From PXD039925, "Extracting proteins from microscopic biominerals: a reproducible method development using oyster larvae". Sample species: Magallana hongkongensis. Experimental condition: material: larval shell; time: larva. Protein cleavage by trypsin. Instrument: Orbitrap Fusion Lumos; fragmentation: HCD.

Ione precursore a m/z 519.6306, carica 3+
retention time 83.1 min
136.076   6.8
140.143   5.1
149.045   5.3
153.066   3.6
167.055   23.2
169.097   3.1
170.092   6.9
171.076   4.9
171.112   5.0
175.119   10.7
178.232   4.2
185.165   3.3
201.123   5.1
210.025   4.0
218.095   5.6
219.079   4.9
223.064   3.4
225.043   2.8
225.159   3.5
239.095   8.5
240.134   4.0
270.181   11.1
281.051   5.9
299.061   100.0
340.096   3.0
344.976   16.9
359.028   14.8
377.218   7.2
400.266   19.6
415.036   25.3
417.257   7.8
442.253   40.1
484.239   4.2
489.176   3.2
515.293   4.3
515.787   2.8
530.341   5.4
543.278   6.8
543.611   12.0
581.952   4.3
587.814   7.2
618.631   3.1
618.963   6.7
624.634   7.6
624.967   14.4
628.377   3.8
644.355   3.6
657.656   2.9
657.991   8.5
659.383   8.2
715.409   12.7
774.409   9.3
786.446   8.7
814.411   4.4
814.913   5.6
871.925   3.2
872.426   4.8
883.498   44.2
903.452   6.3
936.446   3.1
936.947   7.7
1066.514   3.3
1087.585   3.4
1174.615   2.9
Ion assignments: y1 = 175.119, y3 = 400.266, y4 = 515.293, y5 = 628.377, y6 = 715.409, y7 = 786.446, y8 = 883.498, y8(2+) = 442.253, y9(2+) = 515.787, y10 = 1087.585, y11 = 1174.615, y11(2+) = 587.814, y12(2+) = 644.355, b2 = 171.112, b3 = 270.181, internal PASLD = 484.239
Matches:
- LGVLSGFPASLDPKR, 99%
Modifications: none | Theoretical neutral mass: 1555.8722 Da | Matched intensity: 31% | Backbone bonds with an ion: 12 of 14 | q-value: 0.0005 | Observed mass: 1555.870 Da | Order not fixed by the main ion series: L1-G2, P13-K14